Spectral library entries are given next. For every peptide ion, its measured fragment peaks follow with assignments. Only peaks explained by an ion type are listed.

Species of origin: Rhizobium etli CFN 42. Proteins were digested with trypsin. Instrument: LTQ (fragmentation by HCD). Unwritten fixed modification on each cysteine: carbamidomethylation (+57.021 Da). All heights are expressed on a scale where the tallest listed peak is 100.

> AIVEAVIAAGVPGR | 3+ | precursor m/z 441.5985
112.087 2 imm. R-NH3
129.066 3 int(AG)
143.118 2 int(AV-CO)
155.082 2 int(PG)
157.134 54 a(2)
158.093 7 y(1)-NH3
165.101 13 y(3)²⁺
169.134 2 int(VP-CO)
171.113 5 int(AV)
175.119 34 y(1)
185.129 22 b(2)
185.165 23 int(IV-CO)
197.129 7 int(VP)
200.103 4 int(AAG)
201.087 3 int(EA)
201.124 11 int(VE-CO)
213.160 18 int(IV)
228.134 4 int(AGV)
229.119 27 int(VE)
232.141 6 y(2)
254.150 2 int(GVP)
282.146 5 int(VEA-H2O)
284.197 8 b(3)
300.156 32 int(VEA)
312.168 26 y(3)-NH3
313.188 2 int(IAAG)
329.194 100 y(3)
342.204 5 int(IVE)
355.236 5 int(AVIA)
399.225 7 int(VEAV)
413.241 13 b(4)
428.263 8 y(4)
456.284 6 a(5)
466.268 2 b(5)-H2O
484.277 32 b(5)
485.283 85 y(5)
556.321 55 y(6)
583.346 26 b(6)
627.359 52 y(7)
696.431 9 b(7)
740.442 18 y(8)
839.513 2 y(9)
910.552 6 y(10)
ID confidence: 99%

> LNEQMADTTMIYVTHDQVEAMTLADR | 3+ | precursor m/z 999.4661
110.072 11 imm. H
136.076 16 imm. Y
175.119 56 y(1)
200.140 11 a(2)
211.108 25 b(2)-NH3
226.083 8 int(NE-H2O)
228.135 81 b(2)
240.099 22 int(EQ-H2O)
244.094 29 int(NE)
258.109 22 int(EQ)
339.167 9 b(3)-H2O
340.151 20 b(3)-NH3
354.142 9 int(THD)
357.178 48 b(3)
361.183 14 y(3)
372.152 29 int(NEQ)
468.209 15 b(4)-NH3
474.268 11 y(4)
485.236 20 b(4)
503.194 11 int(NEQM)
575.317 18 y(5)
616.278 14 b(5)
693.331 19 y(12)²⁺
706.357 16 y(6)
743.853 19 y(13)²⁺
777.393 31 y(7)
793.388 11 y(14)²⁺
874.920 36 y(15)²⁺
906.438 43 y(8)
931.461 21 y(16)²⁺
996.983 18 y(17)²⁺
1005.505 24 y(9)
1047.497 18 y(18)²⁺
1098.029 26 y(19)²⁺
1116.544 12 y(10)-NH3
1133.564 51 y(10)
1155.545 36 y(20)²⁺
1182.552 14 y(21)-NH3²⁺
1191.062 48 y(21)²⁺
1248.589 78 y(11)
1256.583 37 y(22)²⁺
1312.107 15 y(23)-NH3²⁺
1368.632 8 y(12)-NH3
1376.620 9 y(24)-NH3²⁺
1385.649 83 y(12)
1486.699 100 y(13)
1585.768 43 y(14)
1748.833 45 y(15)
1861.915 13 y(16)
ID confidence: 99%